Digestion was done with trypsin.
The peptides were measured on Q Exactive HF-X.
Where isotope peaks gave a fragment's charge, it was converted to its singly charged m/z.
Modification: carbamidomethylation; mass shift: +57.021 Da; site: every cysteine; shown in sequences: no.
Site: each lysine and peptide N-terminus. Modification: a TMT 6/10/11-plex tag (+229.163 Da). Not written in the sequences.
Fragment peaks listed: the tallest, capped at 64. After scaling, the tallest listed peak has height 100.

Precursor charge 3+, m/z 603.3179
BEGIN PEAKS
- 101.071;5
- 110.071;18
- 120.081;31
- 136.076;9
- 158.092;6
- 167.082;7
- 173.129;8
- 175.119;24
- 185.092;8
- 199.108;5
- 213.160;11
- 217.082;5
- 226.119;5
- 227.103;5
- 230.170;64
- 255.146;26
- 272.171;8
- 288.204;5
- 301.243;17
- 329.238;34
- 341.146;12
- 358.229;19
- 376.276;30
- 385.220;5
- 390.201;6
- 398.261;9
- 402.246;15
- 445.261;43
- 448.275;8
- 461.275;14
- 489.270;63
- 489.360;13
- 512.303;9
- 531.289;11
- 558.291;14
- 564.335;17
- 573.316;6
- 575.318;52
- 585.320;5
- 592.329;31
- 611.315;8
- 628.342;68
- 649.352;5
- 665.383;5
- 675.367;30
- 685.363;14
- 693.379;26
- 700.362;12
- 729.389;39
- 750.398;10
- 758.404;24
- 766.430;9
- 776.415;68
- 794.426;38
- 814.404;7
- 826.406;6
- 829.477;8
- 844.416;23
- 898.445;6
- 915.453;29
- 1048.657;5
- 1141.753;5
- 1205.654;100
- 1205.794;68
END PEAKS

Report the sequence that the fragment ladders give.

The precursor at m/z 603.3179 with charge 3+ has a neutral mass of 1806.932 Da.

y-ion ladder, read starting at the C-terminus, from H2O plus a proton (19.018):
y1 175.119: +156.101 = R
y2 288.204: +113.085 = L/I
y3 402.246: +114.042 = N
y4 531.289: +129.043 = E
y5 628.342: +97.053 = P
y6 729.389: +101.047 = T
y7 844.416: +115.027 = D
y8 915.453: +71.037 = A
The whole peptide (MH+) lies 892.49 above the last y ion, matching an unassigned stretch

The b ladder begins at 1.007 (a proton) and is read from the N-terminus:
b1 358.229: +357.222 = Q with the terminal +229.16
b2 445.261: +87.032 = S
b3 592.329: +147.068 = F
b4 693.379: +101.050 = T
b5 794.426: +101.047 = T

b 794.426 plus y 915.453 differs from the neutral mass plus two protons by 99.07 = V

Answer: the peptide is QSFTTVADTPENLR, with calculated mass 1806.931 Da. The ladders do not distinguish L from I.

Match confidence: high
Ion assignments:
imm. Q	101.071
imm. F	120.081
y1-NH3	158.092
y1	175.119
int TP	199.108
int DT	217.082
int PE	227.103
tag ion	230.170
y2	288.204
int PEN	341.146
b1	358.229
y3-NH3	385.220
y3	402.246
b2	445.261
y4	531.289
y10^2	558.291
a3	564.335
b3	592.329
y5-NH3	611.315
y5	628.342
a4	665.383
b4-H2O	675.367
b4	693.379
y6	729.389
a5	766.430
b5-H2O	776.415
b5	794.426
y7-H2O	826.406
y7	844.416
y8	915.453